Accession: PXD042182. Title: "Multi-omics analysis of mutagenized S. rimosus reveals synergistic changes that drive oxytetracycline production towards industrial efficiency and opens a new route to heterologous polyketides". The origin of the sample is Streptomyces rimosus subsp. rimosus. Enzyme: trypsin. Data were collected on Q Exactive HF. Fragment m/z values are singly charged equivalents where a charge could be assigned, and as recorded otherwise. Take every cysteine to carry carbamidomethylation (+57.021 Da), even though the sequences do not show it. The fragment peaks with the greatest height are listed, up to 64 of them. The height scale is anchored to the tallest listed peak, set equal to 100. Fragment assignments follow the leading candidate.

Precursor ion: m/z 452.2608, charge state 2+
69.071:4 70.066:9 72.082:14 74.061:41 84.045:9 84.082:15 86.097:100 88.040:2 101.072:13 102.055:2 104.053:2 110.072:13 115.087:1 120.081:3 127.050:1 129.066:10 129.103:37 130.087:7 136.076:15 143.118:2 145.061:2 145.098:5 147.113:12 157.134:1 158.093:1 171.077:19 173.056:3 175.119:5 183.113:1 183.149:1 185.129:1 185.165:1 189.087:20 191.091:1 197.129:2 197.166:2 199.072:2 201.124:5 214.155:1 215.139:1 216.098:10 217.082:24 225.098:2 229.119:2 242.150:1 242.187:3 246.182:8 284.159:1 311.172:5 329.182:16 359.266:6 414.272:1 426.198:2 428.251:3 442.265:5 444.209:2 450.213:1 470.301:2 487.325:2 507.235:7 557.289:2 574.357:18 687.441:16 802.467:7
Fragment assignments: 147.11 = y1+, 246.18 = y2+, 359.27 = y3+, 487.33 = y4+, 574.36 = y5+, 687.44 = y6+, 802.47 = y7+, 217.08 = b2+, 129.10 = y1-H2O+, 130.09 = y1-NH3+, 470.30 = y4-NH3+, 199.07 = b2-H2O+, 74.06 = a1+, 189.09 = a2+, 183.11 = internal LS-H2O, 201.12 = internal LS, 214.16 = internal QI-CO, 216.10 = internal SQ, 229.12 = internal DL, 242.15 = internal QI, 311.17 = internal LSQ-H2O, 329.18 = internal LSQ, 428.25 = internal SQIV, 442.27 = internal LSQI, 444.21 = internal DLSQ, 72.08 = immonium V, 84.05 = immonium Q-NH3, 84.08 = immonium K-NH3, 86.10 = immonium L/I, 88.04 = immonium D, 101.07 = immonium Q
Possible sequences:
1. TDLSQIVK (firm)
Modifications: none; Calculated monoisotopic mass: 902.5073 Da; Precursor mass error: -0.3 ppm; Share of listed intensity explained: 76%; Bonds covered: 7 of 7; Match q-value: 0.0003; From protein: Phosphomannomutase/phosphoglucomutase (algC, A0ABY3Z534); Protein positions: 2-9; Taxon: Streptomyces rimosus